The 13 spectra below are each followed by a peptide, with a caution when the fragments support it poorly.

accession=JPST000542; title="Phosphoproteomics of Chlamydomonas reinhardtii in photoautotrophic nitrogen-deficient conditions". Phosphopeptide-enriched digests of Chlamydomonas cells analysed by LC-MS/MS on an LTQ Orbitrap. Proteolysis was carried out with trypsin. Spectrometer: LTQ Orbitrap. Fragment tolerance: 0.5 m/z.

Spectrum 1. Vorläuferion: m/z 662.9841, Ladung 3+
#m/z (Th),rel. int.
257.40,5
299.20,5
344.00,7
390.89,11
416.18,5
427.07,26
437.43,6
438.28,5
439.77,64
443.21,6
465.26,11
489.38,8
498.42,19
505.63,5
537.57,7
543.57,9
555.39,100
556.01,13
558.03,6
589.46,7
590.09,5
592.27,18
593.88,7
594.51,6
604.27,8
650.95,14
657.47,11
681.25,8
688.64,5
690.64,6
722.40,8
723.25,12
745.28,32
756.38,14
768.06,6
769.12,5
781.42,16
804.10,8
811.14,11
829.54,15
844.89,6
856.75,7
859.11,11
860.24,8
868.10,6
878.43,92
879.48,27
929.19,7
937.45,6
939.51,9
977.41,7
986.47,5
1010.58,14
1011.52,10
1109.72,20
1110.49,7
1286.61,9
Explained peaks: 543.57 y7, 781.42 y9, 878.43 y10, 439.77 y10 2+, 977.41 y11, 489.38 y11 2+, 681.25 y17 2+, 745.28 y19 2+, 427.07 b6, 498.42 b7, 939.51 b14, 1010.58 b15, 1109.72 b16, 723.25 b19 2+, 390.89 y10-H3PO4 2+, 1286.61 y16-H2O, 722.40 b20-H3PO4 2+, 555.39 b8 or b16 2+, 657.47 prec-H2O 3+, 1011.52 b15 13C
Best hit: AAAAAAAGAGAGGAAVPGT(+79.97)PGGAGGK (confidence 90%)
Elemental formula: C79H132N27O31P | Mass error: -0.8 ppm | Bond coverage: 8 of 25 | Measured neutral mass: 1985.930 Da

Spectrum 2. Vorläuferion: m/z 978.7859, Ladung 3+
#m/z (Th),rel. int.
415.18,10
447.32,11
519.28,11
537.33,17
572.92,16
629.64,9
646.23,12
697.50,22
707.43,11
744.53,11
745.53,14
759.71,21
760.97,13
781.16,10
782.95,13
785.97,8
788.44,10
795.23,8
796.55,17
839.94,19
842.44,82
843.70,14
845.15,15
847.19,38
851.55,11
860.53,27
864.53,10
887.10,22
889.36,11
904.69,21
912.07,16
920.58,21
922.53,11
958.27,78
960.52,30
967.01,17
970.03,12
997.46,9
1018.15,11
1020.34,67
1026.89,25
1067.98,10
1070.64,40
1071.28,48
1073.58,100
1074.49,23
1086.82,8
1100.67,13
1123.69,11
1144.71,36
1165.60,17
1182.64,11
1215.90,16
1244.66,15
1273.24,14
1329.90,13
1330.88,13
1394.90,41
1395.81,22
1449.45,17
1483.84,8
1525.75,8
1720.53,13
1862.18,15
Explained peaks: 447.32 y4, 646.23 y7, 788.44 y9, 889.36 y10, 1073.58 y12, 537.33 y12 2+, 1144.71 y13, 572.92 y13 2+, 1329.90 y16, 744.53 y18 2+, 958.27 y23 2+, 1070.64 y26 2+, 795.23 b8, 1020.34 b11, 860.53 b20 2+, 1244.66 b30 2+, 1273.24 b31 2+, 1394.90 b33 2+, 697.50 b8-H3PO4, 782.95 b19-H3PO4 2+, 847.19 b21-H3PO4 2+, 887.10 b21-H2O 2+, 1100.67 b26-H2O 2+, 851.55 b20-H2O 2+ or b10-H3PO4, 922.53 b11-H3PO4 or b22-H2O 2+, 1074.49 y12 13C, 1330.88 y16 13C
Best hit: LS(+79.97)VGPGGM(+15.99)PGAPGSSVSAGGAAPSTAAGAAGGWK (confidence 90%)
Elemental formula: C121H193N36O45PS | Mass error: -0.7 ppm | Bond coverage: 13 of 33 | Measured neutral mass: 2933.336 Da

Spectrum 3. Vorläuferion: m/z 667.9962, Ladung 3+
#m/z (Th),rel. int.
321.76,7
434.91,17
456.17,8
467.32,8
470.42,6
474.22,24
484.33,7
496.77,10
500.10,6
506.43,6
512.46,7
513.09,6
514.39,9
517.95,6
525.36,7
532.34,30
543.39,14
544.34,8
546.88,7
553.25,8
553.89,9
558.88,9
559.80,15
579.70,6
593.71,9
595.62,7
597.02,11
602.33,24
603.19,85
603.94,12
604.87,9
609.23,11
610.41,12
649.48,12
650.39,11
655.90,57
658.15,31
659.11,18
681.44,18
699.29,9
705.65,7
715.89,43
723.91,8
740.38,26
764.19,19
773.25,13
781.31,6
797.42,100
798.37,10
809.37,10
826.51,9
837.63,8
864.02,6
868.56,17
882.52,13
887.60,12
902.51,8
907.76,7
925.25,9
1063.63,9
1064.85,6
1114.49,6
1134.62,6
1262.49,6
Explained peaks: 474.22 y4, 740.38 y6, 797.42 y7, 868.56 y8, 434.91 y8 2+, 470.42 y9 2+, 723.91 y16 2+, 809.37 y19 2+, 496.77 b13 2+, 1063.63 b14, 532.34 b14 2+, 1134.62 b15, 603.19 b16 2+, 681.44 b18 2+, 864.02 b21 2+, 543.39 y5-H3PO4, 699.29 y7-H3PO4, 558.88 b15-H2O 2+, 715.89 b19-H3PO4 2+, 798.37 y7 13C
Best hit: LLASGGGGPGGPAAAAGVS(+79.97)PTTR (confidence 90%)
Elemental formula: C81H137N26O31P | Mass error: -0.6 ppm | Bond coverage: 10 of 22 | Measured neutral mass: 2000.967 Da

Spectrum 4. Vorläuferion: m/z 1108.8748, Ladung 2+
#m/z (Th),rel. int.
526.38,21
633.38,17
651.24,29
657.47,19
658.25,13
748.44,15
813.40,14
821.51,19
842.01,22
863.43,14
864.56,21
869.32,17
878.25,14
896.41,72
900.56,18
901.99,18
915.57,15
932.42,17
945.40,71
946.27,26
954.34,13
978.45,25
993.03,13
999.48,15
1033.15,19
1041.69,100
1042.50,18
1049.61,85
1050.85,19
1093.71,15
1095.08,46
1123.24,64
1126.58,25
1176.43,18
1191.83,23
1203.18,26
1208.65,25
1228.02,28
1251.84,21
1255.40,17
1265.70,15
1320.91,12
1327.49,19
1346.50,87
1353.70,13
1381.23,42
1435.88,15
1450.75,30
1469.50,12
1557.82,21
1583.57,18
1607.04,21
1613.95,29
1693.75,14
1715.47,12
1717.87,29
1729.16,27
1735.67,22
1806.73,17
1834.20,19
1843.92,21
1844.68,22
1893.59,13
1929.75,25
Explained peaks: 633.38 y5, 748.44 y6, 863.43 y7, 978.45 y8, 1093.71 y9, 1208.65 y10, 901.99 y14 2+, 945.40 y15 2+, 1469.50 b12, 1929.75 b16, 1557.82 y13-H3PO4, 896.41 y15-H3PO4 2+, 657.47 b6-H2O
Best hit: EVVSM(+15.99)LS(+79.97)S(+79.97)DDDDDDDDLR (confidence 75%); else EVVS(+79.97)M(+15.99)LS(+79.97)SDDDDDDDDLR (confidence 10%); else EVVS(+79.97)M(+15.99)LSS(+79.97)DDDDDDDDLR (confidence 10%)
Measured neutral mass: 2215.735 Da

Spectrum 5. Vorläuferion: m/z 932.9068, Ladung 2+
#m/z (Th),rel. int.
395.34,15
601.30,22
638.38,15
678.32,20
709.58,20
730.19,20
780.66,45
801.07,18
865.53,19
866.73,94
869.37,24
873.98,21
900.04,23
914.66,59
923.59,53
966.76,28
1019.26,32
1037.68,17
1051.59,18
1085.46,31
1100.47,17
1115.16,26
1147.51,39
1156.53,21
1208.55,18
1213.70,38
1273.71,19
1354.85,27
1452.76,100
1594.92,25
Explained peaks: 1085.46 y11, 1156.53 y12, 1213.70 y13, 1452.76 y16, 1594.92 y18, 869.37 y20 2+, 709.58 b10, 780.66 b11, 966.76 b13, 1037.68 b14, 601.30 y7-H3PO4, 1354.85 y16-H3PO4, 395.34 b6-H2O, 923.59 prec-H2O 2+
Best hit: GAAAAAPAAGADAAEAGEGS(+79.97)AK (confidence 90%)
Elemental formula: C72H118N23O33P | Mass error: -0.5 ppm | Bond coverage: 8 of 21 | Measured neutral mass: 1863.799 Da

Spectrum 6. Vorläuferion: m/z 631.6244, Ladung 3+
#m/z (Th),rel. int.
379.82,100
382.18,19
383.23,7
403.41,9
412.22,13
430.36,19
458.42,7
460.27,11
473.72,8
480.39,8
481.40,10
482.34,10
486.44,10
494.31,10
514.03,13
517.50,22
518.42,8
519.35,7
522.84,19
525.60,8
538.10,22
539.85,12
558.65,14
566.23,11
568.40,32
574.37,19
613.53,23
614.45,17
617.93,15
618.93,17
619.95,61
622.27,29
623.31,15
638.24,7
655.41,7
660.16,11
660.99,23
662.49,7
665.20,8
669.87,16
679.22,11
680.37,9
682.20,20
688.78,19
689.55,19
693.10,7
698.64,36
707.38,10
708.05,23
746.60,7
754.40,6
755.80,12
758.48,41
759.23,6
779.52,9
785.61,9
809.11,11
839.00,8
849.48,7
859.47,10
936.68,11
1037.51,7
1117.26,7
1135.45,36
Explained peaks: 403.41 y5, 460.27 y6, 517.50 y7, 574.37 y8, 758.48 y10, 379.82 y10 2+, 859.47 y11, 430.36 y11 2+, 494.31 y13 2+, 522.84 y14 2+, 558.65 y15 2+, 679.22 y18 2+, 480.39 b5, 849.48 b10, 482.34 b12 2+, 1135.45 b14, 568.40 b14 2+, 698.64 y19-H2O 2+, 1037.51 b14-H3PO4, 622.27 y17 2+ or a7, 707.38 b8 or y19 2+, 518.42 y7 13C
Best hit: AAS(+79.97)GLGLGAAGGATPSGGGGGGGR (confidence 99%)
Elemental formula: C72H122N27O31P | Mass error: -1.3 ppm | Bond coverage: 12 of 23 | Measured neutral mass: 1891.851 Da

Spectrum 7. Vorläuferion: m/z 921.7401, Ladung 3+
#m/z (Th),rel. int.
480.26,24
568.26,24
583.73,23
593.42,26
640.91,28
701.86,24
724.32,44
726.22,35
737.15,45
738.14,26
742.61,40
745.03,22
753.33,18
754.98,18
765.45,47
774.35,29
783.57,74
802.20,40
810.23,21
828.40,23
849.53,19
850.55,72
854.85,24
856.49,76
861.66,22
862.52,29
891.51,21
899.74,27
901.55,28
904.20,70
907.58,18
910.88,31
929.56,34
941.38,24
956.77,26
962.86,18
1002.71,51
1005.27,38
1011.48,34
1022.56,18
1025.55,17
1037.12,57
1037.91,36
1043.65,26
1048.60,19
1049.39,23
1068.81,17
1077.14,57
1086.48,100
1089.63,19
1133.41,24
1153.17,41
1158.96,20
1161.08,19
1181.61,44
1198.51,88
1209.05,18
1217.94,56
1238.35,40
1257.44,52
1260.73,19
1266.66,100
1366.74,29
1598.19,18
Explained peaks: 737.15 y6, 1022.56 y9, 583.73 y11 2+, 640.91 y13 2+, 754.98 y17 2+, 783.57 y18 2+, 861.66 y20 2+, 1089.63 y26 2+, 1133.41 y27 2+, 1198.51 b17, 742.61 b22 2+, 899.74 b27 2+, 956.77 b28 2+, 1266.66 b33 2+, 774.35 y18-H2O 2+, 568.26 b9-H2O, 724.32 b11-H2O, 862.52 b26-H2O 2+, 1048.60 b30-H3PO4 2+, 1011.48 y24 2+ or y10-H3PO4, 738.14 y6 13C
Best hit: VGGGGGGGSGVGDGAGVGGGGGGGGSGLDS(+79.97)PLQGR (confidence 90%)
Elemental formula: C105H172N39O47P | Mass error: -0.7 ppm | Bond coverage: 12 of 34 | Measured neutral mass: 2762.198 Da

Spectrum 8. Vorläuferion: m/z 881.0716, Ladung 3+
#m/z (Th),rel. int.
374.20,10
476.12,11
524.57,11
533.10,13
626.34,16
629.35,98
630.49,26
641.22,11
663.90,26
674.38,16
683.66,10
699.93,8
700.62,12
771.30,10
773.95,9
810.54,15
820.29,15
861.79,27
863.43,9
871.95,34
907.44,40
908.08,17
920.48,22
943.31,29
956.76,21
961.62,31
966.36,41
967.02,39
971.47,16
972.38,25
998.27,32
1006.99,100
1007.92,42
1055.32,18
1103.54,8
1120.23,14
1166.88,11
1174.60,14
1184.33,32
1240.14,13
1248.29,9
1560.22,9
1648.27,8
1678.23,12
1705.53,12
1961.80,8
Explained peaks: 629.35 y5, 533.10 b5, 871.95 b15 2+, 907.44 b16 2+, 943.31 b17 2+, 971.47 b18 2+, 1006.99 b19 2+, 1120.23 b21 2+, 1184.33 b22 2+, 1248.29 b23 2+, 771.30 b7-H2O, 998.27 b19-H2O 2+, 630.49 y5 13C
Best hit: SM(+15.99)GLQQQQQQQQQQGAAGAPEQQQ (confidence 60%)
Measured neutral mass: 2640.193 Da

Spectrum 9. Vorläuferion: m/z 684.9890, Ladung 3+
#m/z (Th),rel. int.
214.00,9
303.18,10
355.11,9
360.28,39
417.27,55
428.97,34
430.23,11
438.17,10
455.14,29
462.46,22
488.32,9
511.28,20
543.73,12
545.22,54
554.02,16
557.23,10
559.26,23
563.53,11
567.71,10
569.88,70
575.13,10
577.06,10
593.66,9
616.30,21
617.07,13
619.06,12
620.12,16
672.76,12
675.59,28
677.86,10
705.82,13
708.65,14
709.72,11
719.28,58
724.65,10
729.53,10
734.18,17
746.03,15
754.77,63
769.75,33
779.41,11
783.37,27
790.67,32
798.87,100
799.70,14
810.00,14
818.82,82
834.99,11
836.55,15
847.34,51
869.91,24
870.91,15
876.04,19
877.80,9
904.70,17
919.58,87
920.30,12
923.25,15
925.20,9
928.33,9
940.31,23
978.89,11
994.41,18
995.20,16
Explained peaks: 303.18 y3, 360.28 y4, 417.27 y5, 488.32 y6, 545.22 y7, 616.30 y8, 563.53 y15 2+, 779.41 y19 2+, 928.33 b9, 719.28 b16 2+, 754.77 b17 2+, 783.37 b18 2+, 818.82 b19 2+, 847.34 b20 2+, 876.04 b21 2+, 904.70 b22 2+, 511.28 b6-H3PO4, 705.82 b17-H3PO4 2+, 746.03 b17-H2O 2+, 798.87 b20-H3PO4 2+ or y20-H2O 2+
Best hit: AS(+79.97)LSGLATM(+15.99)PAGAAAAAGAGGGAR (confidence 40%); else ASLS(+79.97)GLATM(+15.99)PAGAAAAAGAGGGAR (confidence 35%); else ASLSGLAT(+79.97)M(+15.99)PAGAAAAAGAGGGAR (confidence 15%)
Measured neutral mass: 2051.945 Da

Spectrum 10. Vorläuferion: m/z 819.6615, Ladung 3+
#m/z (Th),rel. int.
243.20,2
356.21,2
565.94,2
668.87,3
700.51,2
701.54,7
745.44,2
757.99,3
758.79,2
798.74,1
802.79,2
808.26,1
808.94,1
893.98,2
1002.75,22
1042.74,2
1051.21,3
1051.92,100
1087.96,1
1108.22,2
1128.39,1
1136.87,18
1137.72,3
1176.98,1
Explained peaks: 1051.21 y22 2+, 701.54 y22 3+, 1108.22 y23 2+, 1136.87 y24 2+, 757.99 y24 3+, 356.21 b4, 1002.75 y21 2+ or y22-H3PO4 2+
Best hit: NAGLPAM(+15.99)AAGGGGGGGDS(+79.97)DDEDTGRR (confidence 55%); else NAGLPAM(+15.99)AAGGGGGGGDSDDEDT(+79.97)GRR (confidence 30%)
Measured neutral mass: 2455.963 Da

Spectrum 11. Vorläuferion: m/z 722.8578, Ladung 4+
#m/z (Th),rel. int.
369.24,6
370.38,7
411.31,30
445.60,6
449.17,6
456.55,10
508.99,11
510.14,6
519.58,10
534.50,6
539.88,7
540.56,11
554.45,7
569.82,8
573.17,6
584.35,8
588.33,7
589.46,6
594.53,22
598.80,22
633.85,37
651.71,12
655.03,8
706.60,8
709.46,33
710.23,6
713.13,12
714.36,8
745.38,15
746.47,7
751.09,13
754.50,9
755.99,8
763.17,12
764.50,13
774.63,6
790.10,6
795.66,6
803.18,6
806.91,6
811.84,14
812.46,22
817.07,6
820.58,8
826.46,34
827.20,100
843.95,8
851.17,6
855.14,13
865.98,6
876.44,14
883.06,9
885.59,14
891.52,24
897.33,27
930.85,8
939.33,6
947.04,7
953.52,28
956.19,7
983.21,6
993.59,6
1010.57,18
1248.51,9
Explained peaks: 411.31 y3, 812.46 y8, 811.84 y17 2+, 826.46 b7, 897.33 b8, 633.85 b12 2+, 754.50 b14 2+, 953.52 b18 2+, 370.38 y4-H3PO4, 885.59 y11-H3PO4, 706.60 y16-H3PO4 2+, 763.17 y17-H3PO4 2+, 827.20 y19-H3PO4 2+, 983.21 y22-H3PO4 2+, 993.59 b9-NH3, 1010.57 b9 or b20 2+
Best hit: ELVQQVEALQGALQQAQAGGGSSGLGS(+79.97)PK (confidence 85%)
Elemental formula: C118H199N36O46P | Mass error: -1.9 ppm | Bond coverage: 7 of 28 | Measured neutral mass: 2887.402 Da

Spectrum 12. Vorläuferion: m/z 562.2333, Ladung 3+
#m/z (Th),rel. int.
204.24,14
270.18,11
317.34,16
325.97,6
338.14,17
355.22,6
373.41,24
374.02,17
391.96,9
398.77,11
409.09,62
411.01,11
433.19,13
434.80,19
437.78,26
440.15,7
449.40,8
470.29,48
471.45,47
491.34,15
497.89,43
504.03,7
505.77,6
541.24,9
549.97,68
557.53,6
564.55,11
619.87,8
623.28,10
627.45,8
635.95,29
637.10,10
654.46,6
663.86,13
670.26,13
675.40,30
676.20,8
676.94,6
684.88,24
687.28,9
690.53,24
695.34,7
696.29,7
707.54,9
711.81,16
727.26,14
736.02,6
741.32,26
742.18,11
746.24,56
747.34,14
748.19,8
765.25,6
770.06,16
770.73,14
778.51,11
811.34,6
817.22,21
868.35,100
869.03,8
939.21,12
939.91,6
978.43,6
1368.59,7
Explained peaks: 204.24 y2, 317.34 y3, 811.34 y7, 868.35 y8, 434.80 y8 2+, 470.29 y9 2+, 505.77 y10 2+, 541.24 y11 2+, 711.81 y16 2+, 675.40 b8, 746.24 b9, 374.02 b9 2+, 817.22 b10, 409.09 b10 2+, 437.78 b11 2+, 1368.59 b15, 684.88 b15 2+, 741.32 b16 2+, 635.95 b15-H3PO4 2+, 676.20 b8 13C, 747.34 b9 13C
Best hit: M(+15.99)DGAAAAAAAGS(+79.97)DPDLGK (confidence 90%)
Elemental formula: C64H106N19O30PS | Mass error: -1.8 ppm | Bond coverage: 8 of 17 | Measured neutral mass: 1683.678 Da

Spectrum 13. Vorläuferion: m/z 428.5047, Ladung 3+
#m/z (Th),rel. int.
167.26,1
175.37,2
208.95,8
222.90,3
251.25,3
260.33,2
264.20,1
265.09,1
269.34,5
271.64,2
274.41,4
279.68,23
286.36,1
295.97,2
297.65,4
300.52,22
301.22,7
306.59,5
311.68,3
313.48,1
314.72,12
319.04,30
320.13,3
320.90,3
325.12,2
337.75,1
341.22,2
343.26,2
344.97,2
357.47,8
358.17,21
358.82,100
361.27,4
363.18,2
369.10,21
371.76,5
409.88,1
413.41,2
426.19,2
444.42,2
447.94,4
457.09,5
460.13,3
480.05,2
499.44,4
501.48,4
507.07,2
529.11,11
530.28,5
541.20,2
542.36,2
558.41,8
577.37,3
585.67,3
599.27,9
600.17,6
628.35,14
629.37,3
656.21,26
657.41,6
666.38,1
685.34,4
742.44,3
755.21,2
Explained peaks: 361.27 y3, 542.36 y4, 599.27 y5, 300.52 y5 2+, 656.21 y6, 369.10 b3, 529.11 b4, 628.35 b5, 314.72 b5 2+, 685.34 b6, 742.44 b7, 371.76 b7 2+, 444.42 y4-H3PO4, 251.25 y5-H3PO4 2+, 558.41 y6-H3PO4, 279.68 y6-H3PO4 2+, 530.28 b4 13C, 629.37 b5 13C
Best hit: C(+57.02)HAC(+57.02)VGGT(+79.97)SVR (confidence 90%); else C(+57.02)HAC(+57.02)VGGTS(+79.97)VR (confidence 10%)
Elemental formula: C46H79N18O19PS2 | Mass error: -2.0 ppm | Bond coverage: 6 of 10 | Measured neutral mass: 1282.492 Da